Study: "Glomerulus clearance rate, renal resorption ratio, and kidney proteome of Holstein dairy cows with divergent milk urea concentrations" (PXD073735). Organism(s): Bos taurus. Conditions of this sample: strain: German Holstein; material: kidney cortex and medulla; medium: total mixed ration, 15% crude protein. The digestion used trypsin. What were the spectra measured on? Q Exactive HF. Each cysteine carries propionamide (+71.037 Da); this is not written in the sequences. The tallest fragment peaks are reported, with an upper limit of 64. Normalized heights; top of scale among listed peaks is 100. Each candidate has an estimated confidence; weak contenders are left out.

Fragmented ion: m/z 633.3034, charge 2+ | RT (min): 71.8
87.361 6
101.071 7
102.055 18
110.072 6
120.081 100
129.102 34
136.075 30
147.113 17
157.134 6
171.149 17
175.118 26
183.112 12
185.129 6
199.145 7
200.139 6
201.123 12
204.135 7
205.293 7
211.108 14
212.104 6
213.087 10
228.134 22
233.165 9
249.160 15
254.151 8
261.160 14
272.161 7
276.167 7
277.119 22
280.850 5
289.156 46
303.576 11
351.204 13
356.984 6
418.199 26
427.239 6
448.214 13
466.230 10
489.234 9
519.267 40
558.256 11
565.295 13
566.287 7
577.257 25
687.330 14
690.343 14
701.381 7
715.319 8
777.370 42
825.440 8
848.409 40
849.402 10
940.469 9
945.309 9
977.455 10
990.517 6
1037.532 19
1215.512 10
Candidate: (fo)-LFEASIETGDR
Certainty: probable, 85%
Runners-up: none
Modified residues: formylation on the N-terminus
Observed mass: 1264.592 Da
Fragment matches: imm E 102.055, imm F 120.081, y1 175.118, int SI-H2O 183.112, int SI 201.123, int ASI-H2O 254.151, a2 261.160, int ASI 272.161, int FE 277.119, b2 289.156, b3 418.199, y4 448.214, b4 489.234, b5-H2O 558.256, y5 577.257, y6 690.343, y7 777.370, y8 848.409, y9 977.455